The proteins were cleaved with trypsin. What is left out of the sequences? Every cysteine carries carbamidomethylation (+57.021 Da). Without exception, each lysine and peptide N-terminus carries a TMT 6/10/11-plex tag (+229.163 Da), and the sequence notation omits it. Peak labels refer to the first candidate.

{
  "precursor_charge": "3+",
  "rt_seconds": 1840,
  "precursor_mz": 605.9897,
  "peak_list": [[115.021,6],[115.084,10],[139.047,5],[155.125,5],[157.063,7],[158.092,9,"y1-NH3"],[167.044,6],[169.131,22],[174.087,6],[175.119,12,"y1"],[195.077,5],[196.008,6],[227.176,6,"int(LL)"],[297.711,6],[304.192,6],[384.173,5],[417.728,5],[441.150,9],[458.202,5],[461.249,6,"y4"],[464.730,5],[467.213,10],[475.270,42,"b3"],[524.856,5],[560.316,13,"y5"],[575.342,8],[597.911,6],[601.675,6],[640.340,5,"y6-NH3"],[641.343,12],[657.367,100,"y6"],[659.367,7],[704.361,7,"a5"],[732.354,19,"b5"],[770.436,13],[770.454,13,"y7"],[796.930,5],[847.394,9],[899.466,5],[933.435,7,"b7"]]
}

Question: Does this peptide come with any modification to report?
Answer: The answer is no.

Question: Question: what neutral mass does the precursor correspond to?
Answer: 1814.947 Da, which is the difference m/z − 1.00728 multiplied by 3.

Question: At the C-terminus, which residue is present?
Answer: R, arginine.

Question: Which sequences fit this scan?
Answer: SSAPCNSLLPVASQR
Confidence in the match: almost certain, 99%

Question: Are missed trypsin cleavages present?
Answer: No site was missed.

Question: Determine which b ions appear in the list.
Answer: b3, b5 and b7.

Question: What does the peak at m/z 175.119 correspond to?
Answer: The ion y1 accounts for m/z 175.119: the last residue (R), charge 1+.